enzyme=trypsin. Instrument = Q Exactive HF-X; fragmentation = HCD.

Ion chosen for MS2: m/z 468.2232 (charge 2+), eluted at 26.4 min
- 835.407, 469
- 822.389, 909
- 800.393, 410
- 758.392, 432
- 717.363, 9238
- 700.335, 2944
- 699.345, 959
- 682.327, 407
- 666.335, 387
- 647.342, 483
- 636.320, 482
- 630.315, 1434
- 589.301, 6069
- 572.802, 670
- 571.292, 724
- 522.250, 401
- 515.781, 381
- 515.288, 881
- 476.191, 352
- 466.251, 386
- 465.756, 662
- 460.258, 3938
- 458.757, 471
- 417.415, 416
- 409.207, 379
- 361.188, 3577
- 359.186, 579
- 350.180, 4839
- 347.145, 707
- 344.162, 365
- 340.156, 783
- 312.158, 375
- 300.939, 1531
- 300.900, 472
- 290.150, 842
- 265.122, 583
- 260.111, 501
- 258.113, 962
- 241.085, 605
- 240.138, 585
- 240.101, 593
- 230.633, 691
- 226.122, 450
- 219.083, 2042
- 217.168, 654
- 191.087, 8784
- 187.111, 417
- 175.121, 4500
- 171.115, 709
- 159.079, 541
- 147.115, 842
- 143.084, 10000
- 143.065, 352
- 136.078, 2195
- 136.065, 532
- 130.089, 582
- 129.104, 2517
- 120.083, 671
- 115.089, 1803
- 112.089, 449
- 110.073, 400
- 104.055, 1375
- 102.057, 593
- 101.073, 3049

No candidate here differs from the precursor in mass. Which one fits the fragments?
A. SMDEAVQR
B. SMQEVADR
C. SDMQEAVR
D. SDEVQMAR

B, namely SMQEVADR. Number of matched b and y ions: 4 for A, 10 for B, 1 for C and 1 for D.

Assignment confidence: high, 99%
Annotation: 175.12 y1, 290.15 y2, 361.19 y3, 460.26 y4, 230.63 y4++, 589.30 y5, 717.36 y6, 359.19 y6++, 219.08 b2, 347.15 b3, 476.19 b4, 344.16 y3-NH3, 571.29 y5-H2O, 700.34 y6-NH3, 350.18 y6-H2O++, 191.09 a2, 171.12 VA internal, 240.10 QE-H2O internal, 258.11 QE internal, 260.11 MQ internal, 101.07 imm Q, 102.06 imm E, 104.06 imm M, 112.09 imm R-NH3